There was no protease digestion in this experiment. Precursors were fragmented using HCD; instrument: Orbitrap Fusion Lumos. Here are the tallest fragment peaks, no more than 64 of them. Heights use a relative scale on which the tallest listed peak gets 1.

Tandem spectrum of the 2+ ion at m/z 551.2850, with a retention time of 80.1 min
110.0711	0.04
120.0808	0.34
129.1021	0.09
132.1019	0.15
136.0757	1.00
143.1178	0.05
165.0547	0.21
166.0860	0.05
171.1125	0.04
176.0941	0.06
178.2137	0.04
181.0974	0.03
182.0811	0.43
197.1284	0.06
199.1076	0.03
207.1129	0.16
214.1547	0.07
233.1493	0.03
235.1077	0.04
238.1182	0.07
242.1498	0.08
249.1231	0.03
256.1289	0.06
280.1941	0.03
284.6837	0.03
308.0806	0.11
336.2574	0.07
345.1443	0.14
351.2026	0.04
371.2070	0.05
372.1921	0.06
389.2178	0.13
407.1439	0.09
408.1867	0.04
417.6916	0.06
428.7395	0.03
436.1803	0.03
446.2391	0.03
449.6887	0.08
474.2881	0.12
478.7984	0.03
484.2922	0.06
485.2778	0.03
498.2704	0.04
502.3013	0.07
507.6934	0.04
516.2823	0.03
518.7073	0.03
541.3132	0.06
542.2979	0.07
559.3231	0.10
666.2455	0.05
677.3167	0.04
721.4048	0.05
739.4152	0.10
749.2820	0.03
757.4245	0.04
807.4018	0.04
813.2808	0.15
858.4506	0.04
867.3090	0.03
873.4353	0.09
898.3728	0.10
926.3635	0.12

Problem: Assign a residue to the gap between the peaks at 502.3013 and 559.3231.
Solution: The peaks are 57.0218 apart, matching glycine (G) with residue mass 57.0215.

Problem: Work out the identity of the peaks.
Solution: 182.08 y1+, 345.14 y2+, 242.15 b2+, 389.22 b3+, 502.30 b4+, 559.32 b5+, 757.42 b7+, 371.21 b3-H2O+, 372.19 b3-NH3+, 484.29 b4-H2O+, 485.28 b4-NH3+, 541.31 b5-H2O+, 542.30 b5-NH3+, 739.42 b7-H2O+, 214.15 a2+, 143.12 internal IG-CO, 171.11 internal IG, 181.10 internal PT-H2O, 199.11 internal PT, 238.12 internal GPT-H2O, 256.13 internal GPT, 120.08 imm(F), 136.08 imm(Y)

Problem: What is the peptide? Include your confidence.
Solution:
  QIFIGPTYY (firm, 99%)

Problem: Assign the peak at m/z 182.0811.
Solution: m/z 182.0811 corresponds to y1+, i.e. the last residue (Y), charge 1+.

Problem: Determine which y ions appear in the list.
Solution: y1 and y2.

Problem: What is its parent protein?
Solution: DNA-directed RNA polymerase II subunit RPB2 (POLR2B, P30876), residues 1040 to 1048.

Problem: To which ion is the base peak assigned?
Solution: The ion imm(Y) gives the peak at m/z 136.0757; it corresponds to the immonium ion of tyrosine.